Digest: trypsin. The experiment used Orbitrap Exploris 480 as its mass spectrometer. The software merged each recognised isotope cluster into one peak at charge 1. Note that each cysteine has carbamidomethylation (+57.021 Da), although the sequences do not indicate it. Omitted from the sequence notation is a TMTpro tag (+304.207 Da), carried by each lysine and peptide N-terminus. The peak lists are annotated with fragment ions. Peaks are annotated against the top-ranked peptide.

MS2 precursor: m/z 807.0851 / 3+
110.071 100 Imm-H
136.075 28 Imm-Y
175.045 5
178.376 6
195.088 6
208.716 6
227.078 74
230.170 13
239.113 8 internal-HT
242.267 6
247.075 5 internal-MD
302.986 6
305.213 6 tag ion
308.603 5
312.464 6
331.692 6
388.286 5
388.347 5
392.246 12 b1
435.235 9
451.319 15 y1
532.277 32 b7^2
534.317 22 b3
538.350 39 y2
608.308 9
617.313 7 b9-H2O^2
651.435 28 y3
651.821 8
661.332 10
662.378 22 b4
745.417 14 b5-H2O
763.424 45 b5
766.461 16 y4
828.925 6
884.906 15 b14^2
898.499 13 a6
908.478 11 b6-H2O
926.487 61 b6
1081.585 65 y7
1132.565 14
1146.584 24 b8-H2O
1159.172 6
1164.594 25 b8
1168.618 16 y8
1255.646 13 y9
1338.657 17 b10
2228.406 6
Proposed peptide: SAAQTYHTSSPSMDISK
Reliability: 99%
Chemical formula: C91[13C]14H169N23[15N]4O35S | Mass error: -0.5 ppm | Bonds covered: 13 of 16 | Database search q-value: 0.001